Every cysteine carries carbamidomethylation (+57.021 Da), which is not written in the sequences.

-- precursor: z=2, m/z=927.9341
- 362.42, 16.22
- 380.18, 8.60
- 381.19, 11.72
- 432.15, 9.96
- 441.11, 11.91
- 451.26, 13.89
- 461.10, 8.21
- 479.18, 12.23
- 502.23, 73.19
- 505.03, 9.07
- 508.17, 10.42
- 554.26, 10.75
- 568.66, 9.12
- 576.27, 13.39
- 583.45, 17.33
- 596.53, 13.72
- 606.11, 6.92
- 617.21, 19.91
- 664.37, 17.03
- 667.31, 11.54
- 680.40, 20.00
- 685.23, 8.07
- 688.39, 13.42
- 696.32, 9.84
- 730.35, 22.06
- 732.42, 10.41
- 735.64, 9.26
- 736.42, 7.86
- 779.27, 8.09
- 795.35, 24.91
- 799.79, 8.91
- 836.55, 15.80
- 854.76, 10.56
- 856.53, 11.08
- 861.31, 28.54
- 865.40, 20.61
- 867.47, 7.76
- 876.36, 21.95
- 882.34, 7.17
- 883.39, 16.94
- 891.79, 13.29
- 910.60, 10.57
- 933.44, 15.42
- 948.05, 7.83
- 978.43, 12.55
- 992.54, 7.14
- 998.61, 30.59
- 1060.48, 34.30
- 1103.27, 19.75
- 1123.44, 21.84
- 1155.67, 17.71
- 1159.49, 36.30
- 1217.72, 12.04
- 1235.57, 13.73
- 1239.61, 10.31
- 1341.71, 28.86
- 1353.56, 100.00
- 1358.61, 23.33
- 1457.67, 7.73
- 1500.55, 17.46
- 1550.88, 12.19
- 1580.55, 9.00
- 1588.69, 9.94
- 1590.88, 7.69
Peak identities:
  502.23 y4
  617.21 y5 +D
  732.42 y6 +D
  1060.48 y9 +EAQ
  1159.49 y10 +V
  1358.61 y12 +QA
  1457.67 y13 +V
  1588.69 y14 +M
  696.32 b6
  795.35 b7 +V
  1123.44 b10 +EAQ
  1353.56 b12 +DD
  380.18 b3-H2O
  479.18 b4-H2O
  978.43 b9-NH3
ID: HEMVQAVEAQDDPVMR, probability 0.99
Chemical formula: C76H123N23O27S2
Calculated mass: 1853.8400 Da
Precursor error: +7.3 ppm
Share of listed intensity explained: 38%
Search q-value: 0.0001
Precursor neutral mass: 1853.854 Da
Residues whose order the peaks leave open: H1-E2, Q5-A6, E8-Q10, P13-R16

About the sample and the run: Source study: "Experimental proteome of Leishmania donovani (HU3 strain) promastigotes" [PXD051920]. Species: Leishmania donovani. Sample details: strain: HU3; material: promastigote cells; time: mid-logarithmic growth phase; medium: RPMI with 10% fetal bovine serum and hemin. Proteins were subjected to digestion with trypsin. The experiment used LTQ Orbitrap Velos as its mass spectrometer. MS2 resolution: low (0.5 m/z tolerance).